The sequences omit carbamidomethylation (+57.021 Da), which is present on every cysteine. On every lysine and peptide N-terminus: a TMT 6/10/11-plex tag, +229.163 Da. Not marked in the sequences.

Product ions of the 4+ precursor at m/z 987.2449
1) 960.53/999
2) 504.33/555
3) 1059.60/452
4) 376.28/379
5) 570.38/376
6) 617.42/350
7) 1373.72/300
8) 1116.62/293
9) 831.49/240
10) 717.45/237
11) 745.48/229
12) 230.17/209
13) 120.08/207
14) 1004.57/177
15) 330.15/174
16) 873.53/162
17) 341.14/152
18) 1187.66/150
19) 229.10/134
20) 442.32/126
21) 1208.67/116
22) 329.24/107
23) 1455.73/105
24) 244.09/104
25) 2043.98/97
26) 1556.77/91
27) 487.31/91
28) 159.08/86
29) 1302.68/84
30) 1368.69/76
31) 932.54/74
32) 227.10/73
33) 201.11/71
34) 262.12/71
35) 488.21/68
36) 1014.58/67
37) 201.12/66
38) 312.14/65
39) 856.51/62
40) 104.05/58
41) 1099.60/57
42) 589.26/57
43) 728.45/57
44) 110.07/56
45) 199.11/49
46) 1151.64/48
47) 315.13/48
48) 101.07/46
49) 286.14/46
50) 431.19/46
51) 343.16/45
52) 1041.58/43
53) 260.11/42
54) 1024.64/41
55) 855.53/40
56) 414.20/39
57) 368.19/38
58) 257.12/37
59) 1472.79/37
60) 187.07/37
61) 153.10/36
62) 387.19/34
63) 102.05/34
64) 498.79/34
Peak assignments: 101.07 Q immonium, 102.05 E immonium, 104.05 M immonium, 120.08 F immonium, 159.08 internal AN(+0.98)-CO, 187.07 internal AN(+0.98), 199.11 internal TP, 201.11 internal PM-CO, 201.12 internal VT, 227.10 internal PE, 229.10 internal PM, 230.17 intact tag, 244.09 internal NE, 257.12 internal QQ, 260.11 internal MQ, 262.12 internal FN, 312.14 internal TPM-H2O, 315.13 internal GAN(+0.98)A, 329.24 b1, 330.15 internal TPM, 341.14 internal PEN, 343.16 internal NEV, 376.28 y1, 387.19 internal N(+0.98)AVT, 431.19 internal TPMT, 442.32 b2, 487.31 y2-NH3, 488.21 internal PENF, 504.33 y2, 570.38 b3, 589.26 internal PENFT, 617.42 y3, 717.45 b4, 728.45 y4-NH3, 745.48 y4, 831.49 b5, 856.51 y5-NH3, 873.53 y5, 932.54 a6, 960.53 b6, 1004.57 y6, 1059.60 b7, 1099.60 b8-NH3, 1116.62 b8, 1151.64 y7, 1187.66 b9, 1208.67 y8, 1302.68 b10, 1368.69 y9, 1373.72 b11, 1455.73 y10, 1472.79 b12, 1556.77 y11, 2043.98 y15
Call: VLQFNEVGAN(+0.98)AVTPMTPENFTSCGFMQQIQK [0.99]
Formula: C168[13C]8H275N41[15N]2O53S3 | Calculated monoisotopic mass: 3944.9517 Da | Error: -0.3 ppm | Share of listed intensity explained: 95% | Cleavages seen: 24 of 30 | Taxon: Homo sapiens

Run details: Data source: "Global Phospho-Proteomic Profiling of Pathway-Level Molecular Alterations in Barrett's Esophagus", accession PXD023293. The analysed material came from Homo sapiens. Experimental condition: material: esophageal biopsy; multiplexed: Barrett's esophagus, paired adjacent normal and non-Barrett's control biopsies. Cleavage enzyme: trypsin. Mass spectrometer used: Q Exactive HF-X. Where isotope peaks gave a fragment's charge, it was converted to its singly charged m/z.